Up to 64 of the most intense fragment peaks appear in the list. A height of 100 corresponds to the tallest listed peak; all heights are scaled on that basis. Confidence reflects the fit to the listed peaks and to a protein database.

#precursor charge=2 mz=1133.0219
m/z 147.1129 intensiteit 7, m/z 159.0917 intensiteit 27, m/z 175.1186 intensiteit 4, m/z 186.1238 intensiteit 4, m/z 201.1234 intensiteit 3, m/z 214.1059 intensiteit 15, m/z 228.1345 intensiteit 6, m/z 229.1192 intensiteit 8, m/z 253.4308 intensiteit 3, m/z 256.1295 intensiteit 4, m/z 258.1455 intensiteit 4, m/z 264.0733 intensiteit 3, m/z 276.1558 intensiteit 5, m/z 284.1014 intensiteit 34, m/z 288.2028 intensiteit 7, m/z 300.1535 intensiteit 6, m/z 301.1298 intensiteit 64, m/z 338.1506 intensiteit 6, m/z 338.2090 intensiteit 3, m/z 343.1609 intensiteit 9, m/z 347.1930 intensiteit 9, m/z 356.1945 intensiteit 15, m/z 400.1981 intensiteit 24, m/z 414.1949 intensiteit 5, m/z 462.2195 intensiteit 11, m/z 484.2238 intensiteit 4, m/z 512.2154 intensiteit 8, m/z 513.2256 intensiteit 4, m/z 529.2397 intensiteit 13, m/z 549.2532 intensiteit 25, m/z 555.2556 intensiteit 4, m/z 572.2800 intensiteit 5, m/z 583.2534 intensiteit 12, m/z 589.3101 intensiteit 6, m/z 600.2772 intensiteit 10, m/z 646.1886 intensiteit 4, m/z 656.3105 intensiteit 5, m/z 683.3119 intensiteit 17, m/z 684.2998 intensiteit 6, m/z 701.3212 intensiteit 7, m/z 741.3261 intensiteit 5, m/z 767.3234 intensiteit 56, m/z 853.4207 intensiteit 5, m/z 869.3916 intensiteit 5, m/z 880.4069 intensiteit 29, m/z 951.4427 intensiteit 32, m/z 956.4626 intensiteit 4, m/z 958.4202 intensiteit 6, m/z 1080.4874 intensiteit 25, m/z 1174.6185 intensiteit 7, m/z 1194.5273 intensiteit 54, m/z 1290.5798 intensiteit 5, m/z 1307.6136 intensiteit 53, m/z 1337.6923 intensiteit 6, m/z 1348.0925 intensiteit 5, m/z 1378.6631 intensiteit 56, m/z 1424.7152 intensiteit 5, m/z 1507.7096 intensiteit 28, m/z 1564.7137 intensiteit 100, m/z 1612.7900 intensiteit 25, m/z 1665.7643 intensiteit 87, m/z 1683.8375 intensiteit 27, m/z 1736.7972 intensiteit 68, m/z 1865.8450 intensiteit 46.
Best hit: WNVEATGEALNEALSMSDAEK
Match confidence: 0.99
Modifications: none | Calculated mass: 2264.0267 Da | Mass error: +1.1 ppm | Matched intensity: 82% | From protein: Probable alpha,alpha-trehalose-phosphate synthase [UDP-forming] 7 (TPS7, Q9LMI0) | Position in protein: 491-511 | Species: Arabidopsis thaliana | Observed mass: 2264.029 Da | Termini: one end was not made by the enzyme | Order not shown by the fragments: W1-N2, G7-E8, S15-M16
Ion assignments: y1 (147.11) | imm. W (159.09) | int(LS) (201.12) | int(LN) (228.13) | int(VE) (229.12) | y2-H2O (258.15) | y2 (276.16) | b2-NH3 (284.10) | int(VEA) (300.15) | b2 (301.13) | int(NVE) (343.16) | y3 (347.19) | b3 (400.20) | int(NVEA) (414.19) | y4 (462.22) | b4-NH3 (512.22) | b4 (529.24) | y5 (549.25) | a5 (572.28) | b5-NH3 (583.25) | b5 (600.28) | b6-H2O (683.31) | b6-NH3 (684.30) | b6 (701.32) | b7-NH3 (741.33) | y7 (767.32) | y8 (880.41) | y9 (951.44) | b9 (958.42) | y10 (1080.49) | y11 (1194.53) | y12-NH3 (1290.58) | y12 (1307.61) | y13 (1378.66) | y15 (1564.71) | y16 (1665.76) | y17 (1736.80) | y18 (1865.85)

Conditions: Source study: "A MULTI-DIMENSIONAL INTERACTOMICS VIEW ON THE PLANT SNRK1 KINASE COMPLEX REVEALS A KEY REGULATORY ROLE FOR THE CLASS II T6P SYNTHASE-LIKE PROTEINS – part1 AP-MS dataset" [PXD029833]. Organism(s): Arabidopsis thaliana. Protease used: trypsin.